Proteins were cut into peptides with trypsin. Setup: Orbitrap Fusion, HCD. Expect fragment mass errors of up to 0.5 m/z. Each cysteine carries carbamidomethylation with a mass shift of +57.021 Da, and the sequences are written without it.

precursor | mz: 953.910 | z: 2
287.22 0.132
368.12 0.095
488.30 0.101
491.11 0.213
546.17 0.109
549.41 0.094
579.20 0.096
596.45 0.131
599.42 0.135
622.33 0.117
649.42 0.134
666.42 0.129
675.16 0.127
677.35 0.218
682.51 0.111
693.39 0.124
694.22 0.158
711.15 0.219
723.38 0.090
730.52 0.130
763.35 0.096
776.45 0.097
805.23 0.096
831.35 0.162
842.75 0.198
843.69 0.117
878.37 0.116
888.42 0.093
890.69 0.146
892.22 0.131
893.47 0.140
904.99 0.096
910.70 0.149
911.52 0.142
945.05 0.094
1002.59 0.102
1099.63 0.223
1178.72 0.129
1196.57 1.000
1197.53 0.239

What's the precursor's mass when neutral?
1905.805 Da, which is the difference m/z − 1.00728 multiplied by 2.

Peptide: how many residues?
17 residues long.

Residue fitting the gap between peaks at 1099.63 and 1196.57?
They sit 96.94 apart, and that matches proline (P) (residue mass 97.05).

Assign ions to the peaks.
mz,ion
549.41,y5
776.45,y7
1002.59,y9
1099.63,y10
1196.57,y11
368.12,b3
596.45,b5
711.15,b6
287.22,y3-18
579.20,b5-17
693.39,b6-18
694.22,b6-17
888.42,b8-17 or y8-17
945.05,prec-18(2+)
1197.53,y11 iso1

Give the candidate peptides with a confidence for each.
GYM[+15.9949]NNDPPPELNDEASK - 99%

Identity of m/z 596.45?
The ion b5 gives the peak at m/z 596.45; it corresponds to the first 5 residues (GYMNN), charge 1+.

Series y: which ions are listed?
y5, y7, y9, y10 and y11.